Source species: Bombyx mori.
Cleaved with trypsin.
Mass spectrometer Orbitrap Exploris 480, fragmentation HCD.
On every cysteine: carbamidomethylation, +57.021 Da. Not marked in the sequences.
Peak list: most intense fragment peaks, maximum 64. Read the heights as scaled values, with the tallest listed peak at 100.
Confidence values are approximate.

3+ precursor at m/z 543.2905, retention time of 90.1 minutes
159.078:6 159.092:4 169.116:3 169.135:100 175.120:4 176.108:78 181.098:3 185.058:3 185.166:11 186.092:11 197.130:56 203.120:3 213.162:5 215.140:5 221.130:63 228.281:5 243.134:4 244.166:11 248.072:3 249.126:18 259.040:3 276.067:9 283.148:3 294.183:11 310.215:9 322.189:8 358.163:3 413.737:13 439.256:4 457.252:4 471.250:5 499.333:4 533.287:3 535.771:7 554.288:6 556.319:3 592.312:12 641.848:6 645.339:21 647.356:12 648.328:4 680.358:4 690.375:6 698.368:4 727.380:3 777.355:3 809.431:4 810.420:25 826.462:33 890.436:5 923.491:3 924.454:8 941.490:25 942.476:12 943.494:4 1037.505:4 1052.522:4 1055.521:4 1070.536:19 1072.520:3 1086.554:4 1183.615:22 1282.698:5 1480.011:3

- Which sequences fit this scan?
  {"FTPVLEN[Deamidated]NRVYFK": "99%"}

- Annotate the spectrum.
  221.13,a2+
826.46,y6+
941.49,y7+
1183.62,y9+
1070.54,y8+
249.13,b2+
413.74,y6++
592.31,y9++
294.18,y2+
310.22,int. PVL
924.45,y7-NH3+
535.77,y8++
641.85,y10++
554.29,int. PVLEN[Deamidated]
690.38,y11++
1282.70,y10+
471.25,y7++
809.43,y6-NH3+
457.25,y3+
439.26,int. PVLE
1055.52,b9-NH3+
1052.52,y8-H2O+
533.29,int. NRVY
556.32,y4+
358.16,int. LEN[Deamidated]

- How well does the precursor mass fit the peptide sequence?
  The m/z should be 543.2875 in theory, so the error is +5.6 ppm.

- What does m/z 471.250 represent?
  That peak, m/z 471.250, is y7++: the last 7 residues (NNRVYFK), charge 2+.

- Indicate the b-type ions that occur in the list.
  b2.

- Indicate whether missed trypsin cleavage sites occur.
  The count is 1, after R9.